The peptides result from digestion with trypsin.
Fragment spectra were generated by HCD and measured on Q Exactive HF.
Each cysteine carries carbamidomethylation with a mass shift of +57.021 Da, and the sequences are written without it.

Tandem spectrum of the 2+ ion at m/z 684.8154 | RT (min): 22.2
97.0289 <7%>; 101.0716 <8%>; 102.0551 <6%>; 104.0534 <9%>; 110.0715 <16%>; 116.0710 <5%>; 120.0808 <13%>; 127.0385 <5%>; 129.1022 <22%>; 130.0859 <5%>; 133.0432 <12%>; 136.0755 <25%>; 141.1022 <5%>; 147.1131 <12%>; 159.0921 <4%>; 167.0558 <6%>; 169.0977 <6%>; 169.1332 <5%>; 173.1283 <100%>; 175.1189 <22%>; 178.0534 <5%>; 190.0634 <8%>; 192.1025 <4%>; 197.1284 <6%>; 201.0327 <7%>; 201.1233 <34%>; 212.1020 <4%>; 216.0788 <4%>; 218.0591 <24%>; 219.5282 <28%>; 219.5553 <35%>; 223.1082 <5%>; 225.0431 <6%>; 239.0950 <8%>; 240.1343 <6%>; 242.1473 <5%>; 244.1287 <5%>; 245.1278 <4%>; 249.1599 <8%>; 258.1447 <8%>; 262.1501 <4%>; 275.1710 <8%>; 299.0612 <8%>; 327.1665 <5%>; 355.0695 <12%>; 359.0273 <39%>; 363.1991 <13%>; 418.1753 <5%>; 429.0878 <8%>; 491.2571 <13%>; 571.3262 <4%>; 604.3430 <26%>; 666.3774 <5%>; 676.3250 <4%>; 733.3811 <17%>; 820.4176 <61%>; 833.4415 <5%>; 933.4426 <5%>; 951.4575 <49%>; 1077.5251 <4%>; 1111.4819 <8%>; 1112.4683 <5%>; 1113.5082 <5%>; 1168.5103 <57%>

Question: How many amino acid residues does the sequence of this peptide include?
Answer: It has 12 residues.

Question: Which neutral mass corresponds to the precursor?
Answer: A neutral mass of 1367.616 Da follows from (m/z − 1.00728) × 2.

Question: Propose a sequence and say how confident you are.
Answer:
1. SLGCMSELQTSR, probability 99%

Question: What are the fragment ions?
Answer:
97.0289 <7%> [?]; 101.0716 <8%> [Q immonium]; 102.0551 <6%> [E immonium]; 104.0534 <9%> [M immonium]; 110.0715 <16%> [?]; 116.0710 <5%> [?]; 120.0808 <13%> [?]; 127.0385 <5%> [?]; 129.1022 <22%> [?]; 130.0859 <5%> [?]; 133.0432 <12%> [C(cam) immonium]; 136.0755 <25%> [?]; 141.1022 <5%> [?]; 147.1131 <12%> [?]; 159.0921 <4%> [?]; 167.0558 <6%> [?]; 169.0977 <6%> [?]; 169.1332 <5%> [?]; 173.1283 <100%> [a2]; 175.1189 <22%> [y1]; 178.0534 <5%> [?]; 190.0634 <8%> [internal GC-28]; 192.1025 <4%> [?]; 197.1284 <6%> [?]; 201.0327 <7%> [?]; 201.1233 <34%> [b2]; 212.1020 <4%> [?]; 216.0788 <4%> [?]; 218.0591 <24%> [internal GC]; 219.5282 <28%> [?]; 219.5553 <35%> [?]; 223.1082 <5%> [?]; 225.0431 <6%> [?]; 239.0950 <8%> [?]; 240.1343 <6%> [b3-18]; 242.1473 <5%> [?]; 244.1287 <5%> [?]; 245.1278 <4%> [y2-17]; 249.1599 <8%> [?]; 258.1447 <8%> [b3]; 262.1501 <4%> [y2]; 275.1710 <8%> [?]; 299.0612 <8%> [?]; 327.1665 <5%> [?]; 355.0695 <12%> [?]; 359.0273 <39%> [?]; 363.1991 <13%> [y3]; 418.1753 <5%> [b4]; 429.0878 <8%> [?]; 491.2571 <13%> [y4]; 571.3262 <4%> [?]; 604.3430 <26%> [y5]; 666.3774 <5%> [?]; 676.3250 <4%> [?]; 733.3811 <17%> [y6]; 820.4176 <61%> [y7]; 833.4415 <5%> [?]; 933.4426 <5%> [y8-18]; 951.4575 <49%> [y8]; 1077.5251 <4%> [?]; 1111.4819 <8%> [y9]; 1112.4683 <5%> [?]; 1113.5082 <5%> [?]; 1168.5103 <57%> [y10]

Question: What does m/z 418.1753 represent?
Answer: The ion b4 accounts for m/z 418.1753: the first 4 residues (SLGC), charge 1+.

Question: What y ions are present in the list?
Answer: y1, y2, y3, y4, y5, y6, y7, y8, y9 and y10.

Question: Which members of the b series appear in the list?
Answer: b2, b3 and b4.